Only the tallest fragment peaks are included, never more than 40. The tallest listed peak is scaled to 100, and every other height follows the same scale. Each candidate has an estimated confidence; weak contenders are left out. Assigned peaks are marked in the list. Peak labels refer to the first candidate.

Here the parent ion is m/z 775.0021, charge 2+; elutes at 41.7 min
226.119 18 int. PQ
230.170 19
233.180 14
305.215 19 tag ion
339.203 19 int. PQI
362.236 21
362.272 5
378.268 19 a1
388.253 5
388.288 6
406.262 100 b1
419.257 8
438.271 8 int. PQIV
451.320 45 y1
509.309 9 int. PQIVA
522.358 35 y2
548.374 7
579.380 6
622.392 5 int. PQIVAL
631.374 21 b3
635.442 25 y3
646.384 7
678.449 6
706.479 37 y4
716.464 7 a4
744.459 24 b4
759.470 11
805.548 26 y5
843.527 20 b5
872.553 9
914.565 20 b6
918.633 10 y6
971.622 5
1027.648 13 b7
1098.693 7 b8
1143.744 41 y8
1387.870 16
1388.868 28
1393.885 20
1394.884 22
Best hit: [TMTpro]-TPQIVALAK[TMTpro] - 99%
Modifications: a TMTpro tag on the N-terminus and a TMTpro tag on K9; Chemical formula: C59[13C]14H127N13[15N]4O18; Intensity explained: 71%; Cleavages seen: 7 of 8; Order not shown by the fragments: P2-Q3
Probable co-eluting peptide: [TMTpro]-NINLIVQK[TMTpro] [z=2] - 579.380 -> y2, 646.384 -> b3, 678.449 -> y3, 759.470 -> b4, 872.553 -> b5, 971.622 -> b6

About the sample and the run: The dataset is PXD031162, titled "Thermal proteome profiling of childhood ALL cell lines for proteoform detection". Sample source (organism): Homo sapiens. The sample: material: cells; health: childhood B cell precursor acute lymphoblastic leukemia; extract: soluble protein after heat treatment; fraction: 56. Protease for the digest: trypsin. Instrument and fragmentation method: Q Exactive HF, HCD.